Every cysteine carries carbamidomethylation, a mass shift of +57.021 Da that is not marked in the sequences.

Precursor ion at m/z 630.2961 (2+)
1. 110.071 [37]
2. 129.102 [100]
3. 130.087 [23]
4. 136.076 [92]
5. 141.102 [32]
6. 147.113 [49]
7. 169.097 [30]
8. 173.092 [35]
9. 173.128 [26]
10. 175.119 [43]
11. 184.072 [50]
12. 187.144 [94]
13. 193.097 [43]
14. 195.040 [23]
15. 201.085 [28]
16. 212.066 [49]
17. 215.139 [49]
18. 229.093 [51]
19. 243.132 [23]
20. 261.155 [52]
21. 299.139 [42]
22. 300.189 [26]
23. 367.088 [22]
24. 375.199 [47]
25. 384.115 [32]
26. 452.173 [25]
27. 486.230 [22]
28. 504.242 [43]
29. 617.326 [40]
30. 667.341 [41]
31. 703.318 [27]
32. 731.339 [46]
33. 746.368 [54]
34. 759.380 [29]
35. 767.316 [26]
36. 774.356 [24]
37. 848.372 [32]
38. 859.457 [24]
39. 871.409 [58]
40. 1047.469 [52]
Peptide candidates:
* NNGDIEIENNK (confidence 99%)
Elemental formula: C50H82N16O22
Calculated monoisotopic mass: 1258.5790 Da
Explained intensity: 36%
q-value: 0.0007
Stretches of unproven order: G3-D4
Fragment matches:
147.113,y1 +K
261.155,y2 +N
375.199,y3 +N
504.242,y4 +E
617.326,y5 +I
746.368,y6 +E
859.457,y7 +I
229.093,b2 +NN
129.102,y1-H2O
130.087,y1-NH3
486.230,y4-H2O
212.066,b2-NH3
384.115,b4-NH3

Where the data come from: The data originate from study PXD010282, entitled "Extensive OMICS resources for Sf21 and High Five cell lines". Species listed for the study: Spodoptera frugiperda and Trichoplusia ni. Experimental condition: strain: Sf21; material: cells; extract: tryptic peptides, high pH reversed-phase prefractionated; method: MaxQuant Andromeda peak list, HCD FTMS. Proteolysis: trypsin. Fragment peaks have been charge-reduced to 1+ wherever their charge could be determined.